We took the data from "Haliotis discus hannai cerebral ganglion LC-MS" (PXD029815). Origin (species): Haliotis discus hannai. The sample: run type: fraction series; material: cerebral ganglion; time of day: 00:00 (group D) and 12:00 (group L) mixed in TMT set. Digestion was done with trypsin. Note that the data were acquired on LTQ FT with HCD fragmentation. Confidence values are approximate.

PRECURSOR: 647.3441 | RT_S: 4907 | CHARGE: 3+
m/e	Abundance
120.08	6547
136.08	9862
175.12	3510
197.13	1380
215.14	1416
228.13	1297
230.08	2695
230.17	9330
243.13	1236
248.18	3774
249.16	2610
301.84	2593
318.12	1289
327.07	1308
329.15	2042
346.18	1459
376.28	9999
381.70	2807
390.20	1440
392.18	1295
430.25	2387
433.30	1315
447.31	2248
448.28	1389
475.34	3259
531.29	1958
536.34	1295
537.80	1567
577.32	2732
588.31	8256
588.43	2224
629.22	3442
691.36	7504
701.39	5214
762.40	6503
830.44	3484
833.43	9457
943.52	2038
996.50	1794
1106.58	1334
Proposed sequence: (+229.16)-EAFNAAYLELGGLGER via the M+1 peak (0.99)
Formula: C84[13C]4H136N21[15N]O27
Calculated mass: 1938.0050 Da
Backbone bonds with an ion: 11 of 15
Precursor neutral mass: 1939.010 Da (M+1 peak)
Interpreted peaks: y1 = 175.12; y5 = 531.29; y6 = 588.31; y7 = 701.39; y8 = 830.44; y9 = 943.52; y10 = 1106.58; b2 = 430.25; b3 = 577.32; b4 = 691.36; b5 = 762.40; b6 = 833.43; b7 = 996.50; int(LE-CO) = 215.14; int(LGG) = 228.13; int(LE) = 243.13; F immonium = 120.08; Y immonium = 136.08; tag ion = 230.17